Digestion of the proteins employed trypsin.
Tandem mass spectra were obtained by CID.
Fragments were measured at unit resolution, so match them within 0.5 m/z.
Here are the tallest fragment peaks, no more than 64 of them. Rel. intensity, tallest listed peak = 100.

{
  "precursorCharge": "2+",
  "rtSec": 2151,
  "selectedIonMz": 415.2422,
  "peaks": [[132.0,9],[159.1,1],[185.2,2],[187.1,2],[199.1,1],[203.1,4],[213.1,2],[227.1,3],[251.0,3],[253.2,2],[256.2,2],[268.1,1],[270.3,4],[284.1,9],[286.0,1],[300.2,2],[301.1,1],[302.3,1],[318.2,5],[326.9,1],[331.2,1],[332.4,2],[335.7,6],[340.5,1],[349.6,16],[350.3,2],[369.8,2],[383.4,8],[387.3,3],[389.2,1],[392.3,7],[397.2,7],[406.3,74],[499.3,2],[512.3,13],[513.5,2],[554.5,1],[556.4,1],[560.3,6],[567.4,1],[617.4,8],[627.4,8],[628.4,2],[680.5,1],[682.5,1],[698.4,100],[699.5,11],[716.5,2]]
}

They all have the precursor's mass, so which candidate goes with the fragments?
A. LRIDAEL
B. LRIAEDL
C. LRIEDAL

C.

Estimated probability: 0.99
Fragment matches:
132.0 y1
203.1 y2
253.2 b2-NH3
270.3 b2
318.2 y3
349.6 b6^2+ or y6-H2O^2+
383.4 b3
406.3 prec-H2O^2+
512.3 b4
513.5 b4 iso1
560.3 y5
627.4 b5
628.4 b5 iso1
698.4 b6
699.5 b6 iso1